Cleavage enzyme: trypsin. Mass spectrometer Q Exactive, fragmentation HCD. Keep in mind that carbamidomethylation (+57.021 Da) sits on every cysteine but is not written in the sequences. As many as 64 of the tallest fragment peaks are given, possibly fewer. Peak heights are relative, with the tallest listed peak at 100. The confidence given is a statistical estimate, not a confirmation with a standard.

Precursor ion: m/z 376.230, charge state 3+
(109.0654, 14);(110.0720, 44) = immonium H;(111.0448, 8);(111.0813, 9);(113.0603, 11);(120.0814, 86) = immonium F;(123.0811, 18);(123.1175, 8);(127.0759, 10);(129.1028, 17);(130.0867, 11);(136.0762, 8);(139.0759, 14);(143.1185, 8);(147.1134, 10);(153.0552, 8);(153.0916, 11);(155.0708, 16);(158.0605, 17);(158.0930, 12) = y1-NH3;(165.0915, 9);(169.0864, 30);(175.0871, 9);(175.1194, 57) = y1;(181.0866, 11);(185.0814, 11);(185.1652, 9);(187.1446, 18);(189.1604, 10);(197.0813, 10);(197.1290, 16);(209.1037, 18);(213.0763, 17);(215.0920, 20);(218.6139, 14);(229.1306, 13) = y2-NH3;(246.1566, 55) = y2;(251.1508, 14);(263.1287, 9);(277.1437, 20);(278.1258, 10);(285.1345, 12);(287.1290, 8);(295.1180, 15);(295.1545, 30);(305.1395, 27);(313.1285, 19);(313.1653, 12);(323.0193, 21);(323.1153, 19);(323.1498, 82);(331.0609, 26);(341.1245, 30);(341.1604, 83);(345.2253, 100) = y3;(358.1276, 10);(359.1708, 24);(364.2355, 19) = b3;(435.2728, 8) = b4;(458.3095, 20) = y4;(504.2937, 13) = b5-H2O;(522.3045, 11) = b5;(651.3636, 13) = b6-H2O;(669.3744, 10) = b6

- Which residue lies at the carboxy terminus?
  Arginine (R)

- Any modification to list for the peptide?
  No, nothing to report.

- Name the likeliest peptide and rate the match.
  IIHASFLVAR [confident]

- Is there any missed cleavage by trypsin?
  No missed sites.

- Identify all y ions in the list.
  y1, y2, y3 and y4.

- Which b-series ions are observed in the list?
  b3, b4, b5 and b6.

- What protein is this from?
  Fidgetin (FIGN, Q5HY92), residues 566 to 575.